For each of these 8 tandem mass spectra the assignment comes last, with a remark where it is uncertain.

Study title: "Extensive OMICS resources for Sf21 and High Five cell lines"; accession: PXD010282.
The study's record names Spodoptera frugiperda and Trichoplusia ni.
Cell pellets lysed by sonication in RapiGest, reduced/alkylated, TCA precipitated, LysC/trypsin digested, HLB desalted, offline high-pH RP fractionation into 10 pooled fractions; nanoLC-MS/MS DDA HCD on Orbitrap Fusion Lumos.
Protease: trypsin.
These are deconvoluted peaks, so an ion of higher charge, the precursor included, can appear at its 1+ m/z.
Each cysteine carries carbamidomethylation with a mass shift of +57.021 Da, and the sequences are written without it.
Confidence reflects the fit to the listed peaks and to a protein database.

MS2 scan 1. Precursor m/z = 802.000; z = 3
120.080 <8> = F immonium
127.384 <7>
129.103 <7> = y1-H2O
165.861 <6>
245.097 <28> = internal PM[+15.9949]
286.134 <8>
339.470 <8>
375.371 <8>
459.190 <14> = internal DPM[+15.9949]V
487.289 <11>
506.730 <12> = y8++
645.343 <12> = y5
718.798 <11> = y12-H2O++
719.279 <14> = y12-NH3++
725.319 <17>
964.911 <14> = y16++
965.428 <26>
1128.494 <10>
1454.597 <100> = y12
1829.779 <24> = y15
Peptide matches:
1. DDPM[+15.9949]VDLFPDDDHDDNRNNK as its M+1 isotope (fairly confident, 85%)

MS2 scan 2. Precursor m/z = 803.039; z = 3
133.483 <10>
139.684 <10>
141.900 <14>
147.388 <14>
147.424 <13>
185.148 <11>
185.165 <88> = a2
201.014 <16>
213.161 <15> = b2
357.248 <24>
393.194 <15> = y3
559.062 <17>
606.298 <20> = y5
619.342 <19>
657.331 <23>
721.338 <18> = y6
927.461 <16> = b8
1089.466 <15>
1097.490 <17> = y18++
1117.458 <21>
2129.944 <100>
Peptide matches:
1. LVDDAERQWTDENIDNVAM[+15.9949]R as its M+1 isotope (fairly confident, 90%)

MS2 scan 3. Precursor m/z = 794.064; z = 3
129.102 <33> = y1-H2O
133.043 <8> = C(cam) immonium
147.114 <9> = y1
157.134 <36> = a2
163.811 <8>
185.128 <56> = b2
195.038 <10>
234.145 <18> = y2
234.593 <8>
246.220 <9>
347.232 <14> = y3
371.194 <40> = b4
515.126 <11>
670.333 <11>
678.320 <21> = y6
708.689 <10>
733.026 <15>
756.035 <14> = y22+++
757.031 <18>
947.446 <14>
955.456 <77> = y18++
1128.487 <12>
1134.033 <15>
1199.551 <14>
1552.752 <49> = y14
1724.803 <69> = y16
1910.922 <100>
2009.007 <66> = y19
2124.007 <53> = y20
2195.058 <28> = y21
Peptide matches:
1. LAADVGKGDGQREFSGLGNCLSK as its M+1 isotope (fairly confident, 90%)

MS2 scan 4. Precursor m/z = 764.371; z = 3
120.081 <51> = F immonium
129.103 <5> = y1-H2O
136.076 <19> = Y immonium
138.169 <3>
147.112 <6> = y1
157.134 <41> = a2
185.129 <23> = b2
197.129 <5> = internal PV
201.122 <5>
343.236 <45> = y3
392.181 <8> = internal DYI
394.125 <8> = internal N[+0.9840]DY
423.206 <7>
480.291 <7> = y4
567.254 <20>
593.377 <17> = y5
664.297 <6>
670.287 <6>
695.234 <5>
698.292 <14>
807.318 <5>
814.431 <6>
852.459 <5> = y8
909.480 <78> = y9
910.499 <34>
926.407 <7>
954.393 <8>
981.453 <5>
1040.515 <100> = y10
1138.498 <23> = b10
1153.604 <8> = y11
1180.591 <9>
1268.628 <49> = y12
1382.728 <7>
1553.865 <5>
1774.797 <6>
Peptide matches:
1. ALFGQN[+0.9840]DYIDIMGSGDLHPVK (leaning, 75%)
2. ALFGQ[+0.9840]NDYIDIMGSGDLHPVK (doubtful, 15%)

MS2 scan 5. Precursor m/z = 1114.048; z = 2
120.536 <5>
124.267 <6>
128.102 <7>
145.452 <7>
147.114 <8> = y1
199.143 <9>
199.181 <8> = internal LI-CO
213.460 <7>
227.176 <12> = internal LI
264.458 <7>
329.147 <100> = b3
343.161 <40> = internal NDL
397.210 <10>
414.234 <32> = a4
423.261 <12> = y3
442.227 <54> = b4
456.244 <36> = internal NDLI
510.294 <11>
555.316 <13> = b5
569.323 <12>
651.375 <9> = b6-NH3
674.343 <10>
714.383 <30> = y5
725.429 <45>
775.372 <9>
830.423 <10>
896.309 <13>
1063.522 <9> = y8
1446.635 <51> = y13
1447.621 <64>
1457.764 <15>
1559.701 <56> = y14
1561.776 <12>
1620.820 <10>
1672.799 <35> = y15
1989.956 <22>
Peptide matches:
1. VNDLILLGN[-17.0265]GGDYADYQYLK (doubtful, 35%)

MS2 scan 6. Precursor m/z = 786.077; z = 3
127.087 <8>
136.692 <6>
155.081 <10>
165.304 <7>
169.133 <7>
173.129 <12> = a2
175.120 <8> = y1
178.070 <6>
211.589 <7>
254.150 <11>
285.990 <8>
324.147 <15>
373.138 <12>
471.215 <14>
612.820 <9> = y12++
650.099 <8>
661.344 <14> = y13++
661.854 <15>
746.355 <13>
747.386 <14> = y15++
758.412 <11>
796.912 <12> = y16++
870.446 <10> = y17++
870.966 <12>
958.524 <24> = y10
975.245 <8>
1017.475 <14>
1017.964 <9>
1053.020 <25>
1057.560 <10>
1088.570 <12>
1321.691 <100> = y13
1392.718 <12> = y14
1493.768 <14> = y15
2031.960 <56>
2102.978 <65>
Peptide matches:
1. ISSDTIFVTAPHEATGGIIGVN[+0.9840]R (leaning, 80%)

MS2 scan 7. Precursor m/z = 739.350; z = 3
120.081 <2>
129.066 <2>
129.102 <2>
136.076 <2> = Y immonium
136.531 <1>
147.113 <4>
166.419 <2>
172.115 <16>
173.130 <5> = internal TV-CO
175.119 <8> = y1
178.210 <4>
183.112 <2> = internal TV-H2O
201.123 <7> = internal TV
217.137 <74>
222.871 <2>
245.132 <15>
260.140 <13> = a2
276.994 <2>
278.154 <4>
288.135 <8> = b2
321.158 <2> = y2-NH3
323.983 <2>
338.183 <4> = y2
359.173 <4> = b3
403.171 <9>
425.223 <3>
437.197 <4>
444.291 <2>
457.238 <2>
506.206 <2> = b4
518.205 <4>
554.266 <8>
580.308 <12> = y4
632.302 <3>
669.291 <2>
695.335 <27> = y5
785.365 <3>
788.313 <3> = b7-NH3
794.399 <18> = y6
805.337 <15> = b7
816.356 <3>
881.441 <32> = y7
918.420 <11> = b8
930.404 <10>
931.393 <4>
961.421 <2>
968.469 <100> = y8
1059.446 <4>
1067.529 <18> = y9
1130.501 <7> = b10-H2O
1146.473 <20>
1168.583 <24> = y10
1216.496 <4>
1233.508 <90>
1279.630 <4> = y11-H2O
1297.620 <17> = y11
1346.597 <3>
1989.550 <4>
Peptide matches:
1. TWAM[+15.9949]ANNIETVSSVDEIYR as its M+1 isotope (confident, 99%)

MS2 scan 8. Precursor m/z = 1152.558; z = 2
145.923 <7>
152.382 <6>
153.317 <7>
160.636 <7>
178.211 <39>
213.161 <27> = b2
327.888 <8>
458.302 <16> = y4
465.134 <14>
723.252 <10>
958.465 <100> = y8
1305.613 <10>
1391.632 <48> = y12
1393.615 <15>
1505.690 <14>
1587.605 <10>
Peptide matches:
1. VLINDENLSTNMPCENPLTK as its M+2 isotope (tentative, 60%)